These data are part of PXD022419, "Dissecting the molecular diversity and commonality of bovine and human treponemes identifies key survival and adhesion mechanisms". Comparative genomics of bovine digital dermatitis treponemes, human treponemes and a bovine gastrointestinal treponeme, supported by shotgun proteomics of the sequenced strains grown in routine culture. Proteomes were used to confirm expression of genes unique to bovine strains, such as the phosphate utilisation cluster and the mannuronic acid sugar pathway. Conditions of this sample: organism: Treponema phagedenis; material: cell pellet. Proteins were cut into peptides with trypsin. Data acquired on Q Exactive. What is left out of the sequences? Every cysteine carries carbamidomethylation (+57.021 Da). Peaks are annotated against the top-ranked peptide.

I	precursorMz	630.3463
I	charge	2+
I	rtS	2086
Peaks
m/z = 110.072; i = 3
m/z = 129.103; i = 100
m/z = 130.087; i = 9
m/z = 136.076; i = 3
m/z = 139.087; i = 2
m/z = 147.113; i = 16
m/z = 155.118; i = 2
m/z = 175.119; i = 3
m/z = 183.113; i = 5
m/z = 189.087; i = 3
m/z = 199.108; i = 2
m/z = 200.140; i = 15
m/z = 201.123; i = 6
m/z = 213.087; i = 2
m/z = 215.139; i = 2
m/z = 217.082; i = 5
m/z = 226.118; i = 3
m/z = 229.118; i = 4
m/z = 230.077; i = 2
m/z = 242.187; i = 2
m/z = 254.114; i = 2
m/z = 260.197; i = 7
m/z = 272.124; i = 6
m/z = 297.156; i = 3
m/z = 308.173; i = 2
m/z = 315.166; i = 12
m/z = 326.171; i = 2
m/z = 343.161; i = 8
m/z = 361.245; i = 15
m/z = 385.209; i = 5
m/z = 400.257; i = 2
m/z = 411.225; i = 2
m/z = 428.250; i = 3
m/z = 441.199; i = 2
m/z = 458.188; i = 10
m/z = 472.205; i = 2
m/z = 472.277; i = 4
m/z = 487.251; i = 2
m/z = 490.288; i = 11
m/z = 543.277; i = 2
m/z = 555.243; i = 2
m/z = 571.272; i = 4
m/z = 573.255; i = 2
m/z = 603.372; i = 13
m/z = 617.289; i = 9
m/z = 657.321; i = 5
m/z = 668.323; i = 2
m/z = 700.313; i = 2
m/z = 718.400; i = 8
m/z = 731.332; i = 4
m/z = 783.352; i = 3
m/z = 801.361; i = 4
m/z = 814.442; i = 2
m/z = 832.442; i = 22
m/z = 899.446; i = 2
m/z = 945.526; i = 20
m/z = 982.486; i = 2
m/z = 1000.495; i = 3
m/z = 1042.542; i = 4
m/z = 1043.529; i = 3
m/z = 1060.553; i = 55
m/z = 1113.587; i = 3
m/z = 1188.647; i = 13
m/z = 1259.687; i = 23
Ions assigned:
y(1)-H2O: 129.103
y(9): 1060.553
precursor: 1259.687
y(7): 832.442
y(8): 945.526
y(1): 147.113
b(2): 200.140
y(3): 361.245
y(10): 1188.647
y(5): 603.372
b(3): 315.166
y(4): 490.288
int DLND: 458.188
y(1)-NH3: 130.087
y(6): 718.400
int DLN: 343.161
y(2): 260.197
int DL-CO: 201.123
b(6): 657.321
b(2)-NH3: 183.113
y(4)-H2O: 472.277
int DL: 229.118
y(9)-H2O: 1042.542
y(9)-NH3: 1043.529
b(3)-H2O: 297.156
b(4): 428.250
b(9): 1000.495
b(10): 1113.587
a(4): 400.257
b(9)-H2O: 982.486
int ND: 230.077
int NDIE: 472.205
b(4)-NH3: 411.225
int TL: 215.139
b(8): 899.446
y(2)-H2O: 242.187
Suggested sequence: AKDLNDIETLK
Conf.: high
Modified residues: none | Molecular formula: C54H94N14O20 | Monoisotopic mass: 1258.6769 Da | Precursor error: +0.9 ppm | Intensity explained: 83% | Precursor neutral mass: 1258.678 Da | Order not shown by the fragments: none